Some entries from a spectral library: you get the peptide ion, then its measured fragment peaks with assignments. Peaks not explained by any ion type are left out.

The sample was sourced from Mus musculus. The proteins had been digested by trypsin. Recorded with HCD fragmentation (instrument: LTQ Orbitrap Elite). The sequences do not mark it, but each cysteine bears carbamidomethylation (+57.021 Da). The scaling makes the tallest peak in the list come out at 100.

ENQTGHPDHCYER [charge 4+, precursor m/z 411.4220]
133.043 / 14 (Imm-C(cam)); 136.076 / 9 (Imm-Y); 167.093 / 18 (GH-CO internal); 175.119 / 30 (y1); 185.092 / 7 (PD-CO internal); 195.089 / 28 (GH internal);
213.087 / 6 (PD internal); 226.083 / 27 (b2-H2O); 243.109 / 7 (NQ internal); 253.094 / 5 (DH internal); 278.125 / 5 (TGH-H2O internal); 287.134 / 5 (y2-NH3);
296.137 / 6 (TGH internal); 304.163 / 20 (y2); 305.620 / 5 (y4-NH3²⁺); 314.132 / 16 (y4²⁺); 326.136 / 15 (y7³⁺); 350.146 / 11 (HPD internal);
371.824 / 9 (y8³⁺); 382.662 / 40 (y5²⁺); 390.830 / 12 (y9³⁺); 407.167 / 14 (precursor-NH3⁴⁺); 467.225 / 41 (y3); 479.696 / 26 (y7-H2O²⁺);
488.701 / 100 (y7²⁺); 557.232 / 5 (y8²⁺); 585.746 / 5 (y9²⁺); 610.236 / 6 (y4-NH3); 627.256 / 60 (y4); 764.316 / 25 (y5);
976.393 / 21 (y7)
Est. probability: 0.99

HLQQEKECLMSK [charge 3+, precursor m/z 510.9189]
129.102 / 100 (y1-H2O); 130.086 / 23 (y1-NH3); 147.113 / 31 (y1); 216.134 / 13 (y2-H2O); 223.155 / 35 (a2); 234.145 / 36 (y2);
251.150 / 40 (b2); 361.198 / 16 (b3-H2O); 365.185 / 15 (y3); 379.207 / 11 (b3); 403.166 / 7 (ECL internal); 438.222 / 8 (b7-H2O²⁺);
447.228 / 11 (b7²⁺); 448.225 / 7 (y7²⁺); 505.246 / 7 (precursor-NH3³⁺); 507.267 / 17 (b4); 527.242 / 9 (b8²⁺); 632.292 / 16 (y10-NH3²⁺);
636.310 / 21 (b5); 638.300 / 14 (y5); 767.341 / 17 (y6); 895.434 / 7 (y7)
Est. probability: 0.99